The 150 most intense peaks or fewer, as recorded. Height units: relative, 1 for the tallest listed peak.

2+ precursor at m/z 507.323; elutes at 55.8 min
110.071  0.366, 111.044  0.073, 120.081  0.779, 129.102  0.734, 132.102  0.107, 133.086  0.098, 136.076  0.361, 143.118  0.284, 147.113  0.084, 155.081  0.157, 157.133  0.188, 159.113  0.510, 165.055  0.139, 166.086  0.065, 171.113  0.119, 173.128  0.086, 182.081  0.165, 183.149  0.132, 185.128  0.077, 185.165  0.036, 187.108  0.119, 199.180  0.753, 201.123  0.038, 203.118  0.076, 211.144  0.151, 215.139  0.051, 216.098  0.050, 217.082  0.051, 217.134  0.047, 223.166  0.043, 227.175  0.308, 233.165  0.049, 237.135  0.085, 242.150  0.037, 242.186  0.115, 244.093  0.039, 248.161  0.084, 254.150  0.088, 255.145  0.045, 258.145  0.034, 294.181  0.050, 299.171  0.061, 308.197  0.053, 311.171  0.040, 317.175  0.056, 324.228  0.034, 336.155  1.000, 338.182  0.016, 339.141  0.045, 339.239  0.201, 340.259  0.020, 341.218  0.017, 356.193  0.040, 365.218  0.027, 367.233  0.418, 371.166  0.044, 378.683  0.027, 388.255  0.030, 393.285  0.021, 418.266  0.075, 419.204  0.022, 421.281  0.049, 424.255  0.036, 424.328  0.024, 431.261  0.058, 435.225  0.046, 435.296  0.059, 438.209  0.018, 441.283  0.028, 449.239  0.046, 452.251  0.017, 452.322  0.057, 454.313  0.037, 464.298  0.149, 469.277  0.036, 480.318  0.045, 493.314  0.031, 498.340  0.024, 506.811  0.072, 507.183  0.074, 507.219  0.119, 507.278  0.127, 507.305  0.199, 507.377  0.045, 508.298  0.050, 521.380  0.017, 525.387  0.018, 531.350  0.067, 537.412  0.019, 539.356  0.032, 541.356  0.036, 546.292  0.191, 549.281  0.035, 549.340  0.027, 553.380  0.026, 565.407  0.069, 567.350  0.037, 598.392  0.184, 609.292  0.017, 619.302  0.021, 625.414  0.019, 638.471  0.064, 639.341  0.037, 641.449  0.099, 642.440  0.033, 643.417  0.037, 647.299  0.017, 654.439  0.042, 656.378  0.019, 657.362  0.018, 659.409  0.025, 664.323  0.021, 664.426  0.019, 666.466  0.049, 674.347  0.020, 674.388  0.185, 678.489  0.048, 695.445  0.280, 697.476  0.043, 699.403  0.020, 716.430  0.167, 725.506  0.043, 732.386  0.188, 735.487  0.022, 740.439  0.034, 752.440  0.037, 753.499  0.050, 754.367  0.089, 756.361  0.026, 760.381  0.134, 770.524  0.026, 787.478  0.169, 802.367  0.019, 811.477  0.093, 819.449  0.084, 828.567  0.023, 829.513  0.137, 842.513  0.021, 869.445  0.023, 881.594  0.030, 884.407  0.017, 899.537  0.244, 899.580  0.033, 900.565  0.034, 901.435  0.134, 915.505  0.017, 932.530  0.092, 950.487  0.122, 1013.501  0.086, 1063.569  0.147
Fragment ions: 182.081 is y1, 336.155 is y3, 449.239 is y4, 546.292 is y5, 674.388 is y6, 787.478 is y7, 227.175 is b2, 340.259 is b3, 565.407 is b5, 678.489 is b6, 657.362 is y6-NH3, 199.180 is a2, 537.412 is a5, 308.197 is internal PLP, 339.239 is internal IKP, 365.218 is internal PLPG, 452.322 is internal IIKP, 136.076 is imm Y
Top hit: IIIKPLPGY
Confidence: 0.99
Calculated mass: 1012.6321 Da | Bonds covered: 6 of 8 | Protein's organism: Homo sapiens | Residues the ladder does not order: P7-G8
Probable second peptide in the scan: ALIRVISKL (2+), giving 132.102 is y1, 185.128 is b2, 454.313 is b4, 553.380 is b5, 666.466 is b6, 753.499 is b7, 828.567 is y7, 881.594 is b8

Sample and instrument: The sample is from Homo sapiens. Enzyme: none (no digestion step). Data acquired on orbitrap.